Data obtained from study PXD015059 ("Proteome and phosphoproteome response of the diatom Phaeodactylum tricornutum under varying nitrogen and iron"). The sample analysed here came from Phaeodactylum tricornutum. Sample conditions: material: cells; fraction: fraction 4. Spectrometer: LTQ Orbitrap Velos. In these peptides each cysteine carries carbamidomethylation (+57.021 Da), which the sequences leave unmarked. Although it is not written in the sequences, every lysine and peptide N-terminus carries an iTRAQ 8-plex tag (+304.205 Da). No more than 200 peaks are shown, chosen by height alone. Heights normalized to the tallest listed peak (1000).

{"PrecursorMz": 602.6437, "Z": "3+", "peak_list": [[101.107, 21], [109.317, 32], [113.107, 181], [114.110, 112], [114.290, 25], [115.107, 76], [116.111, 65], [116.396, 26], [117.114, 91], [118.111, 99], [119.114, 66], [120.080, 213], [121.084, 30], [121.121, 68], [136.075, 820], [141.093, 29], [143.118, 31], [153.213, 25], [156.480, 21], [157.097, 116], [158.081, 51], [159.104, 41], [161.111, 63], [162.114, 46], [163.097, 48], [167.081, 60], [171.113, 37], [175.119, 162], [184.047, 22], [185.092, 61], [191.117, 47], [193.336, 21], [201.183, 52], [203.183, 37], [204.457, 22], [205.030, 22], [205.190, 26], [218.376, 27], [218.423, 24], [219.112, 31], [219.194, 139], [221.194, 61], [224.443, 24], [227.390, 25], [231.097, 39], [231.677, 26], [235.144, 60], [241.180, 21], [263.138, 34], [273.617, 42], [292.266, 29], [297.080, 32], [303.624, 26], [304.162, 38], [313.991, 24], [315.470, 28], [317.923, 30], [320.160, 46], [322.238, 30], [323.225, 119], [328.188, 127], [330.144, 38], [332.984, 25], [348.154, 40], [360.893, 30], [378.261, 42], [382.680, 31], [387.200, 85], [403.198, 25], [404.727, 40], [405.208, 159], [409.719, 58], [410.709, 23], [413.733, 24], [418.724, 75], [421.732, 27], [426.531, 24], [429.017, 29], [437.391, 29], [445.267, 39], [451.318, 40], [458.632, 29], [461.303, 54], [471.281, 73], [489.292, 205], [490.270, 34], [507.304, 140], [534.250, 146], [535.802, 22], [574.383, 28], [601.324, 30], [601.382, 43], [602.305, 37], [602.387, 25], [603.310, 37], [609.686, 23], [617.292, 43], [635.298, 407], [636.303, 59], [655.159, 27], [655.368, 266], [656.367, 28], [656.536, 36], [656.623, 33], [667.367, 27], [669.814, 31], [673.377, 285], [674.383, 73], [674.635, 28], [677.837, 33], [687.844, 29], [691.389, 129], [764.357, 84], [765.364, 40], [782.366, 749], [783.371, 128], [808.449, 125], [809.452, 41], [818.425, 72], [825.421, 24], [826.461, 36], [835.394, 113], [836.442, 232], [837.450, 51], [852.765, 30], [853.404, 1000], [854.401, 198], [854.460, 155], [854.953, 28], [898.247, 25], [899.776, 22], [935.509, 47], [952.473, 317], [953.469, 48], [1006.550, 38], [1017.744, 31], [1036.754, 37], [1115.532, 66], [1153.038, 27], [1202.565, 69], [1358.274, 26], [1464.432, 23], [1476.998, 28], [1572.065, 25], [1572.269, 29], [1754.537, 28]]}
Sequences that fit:
  TTPSYVAFTETER | 99%
Modifications: only the fixed ones | Monoisotopic mass: 1804.9150 Da | Residues the ladder does not order: T1-T2
Ion assignments: 175.12: y1 | 304.16: y2 | 405.21: y3 | 534.25: y4 | 635.30: y5 | 782.37: y6 | 853.40: y7 | 952.47: y8 | 1115.53: y9 | 1202.57: y10 | 507.30: b2 | 691.39: b4 | 854.46: b5 | 387.20: y3-H2O | 617.29: y5-H2O | 764.36: y6-H2O | 382.68: y6-H2O++ | 835.39: y7-H2O | 489.29: b2-H2O | 673.38: b4-H2O | 836.44: b5-H2O | 935.51: b6-H2O | 1006.55: b7-H2O | 378.26: a1 | 826.46: a5 | 143.12: internal-VA-CO | 157.10: internal-PS-CO | 167.08: internal-PS-H2O | 171.11: internal-VA | 185.09: internal-PS | 191.12: internal-AF-CO | 219.11: internal-AF | 231.10: internal-TE | 235.14: internal-YV-CO | 263.14: internal-YV | 320.16: internal-AFT | 330.14: internal-PSY-H2O | 348.15: internal-PSY | 136.08: Imm-Y | 113.11: reporter ion | 114.11: reporter ion | 115.11: reporter ion | 116.11: reporter ion | 117.11: reporter ion | 118.11: reporter ion | 119.11: reporter ion | 121.12: reporter ion | 636.30: y5 isotope | 674.38: b4-H2O isotope | 765.36: y6-H2O isotope | 783.37: y6 isotope | 837.45: b5-H2O isotope | 854.40: y7 isotope | 953.47: y8 isotope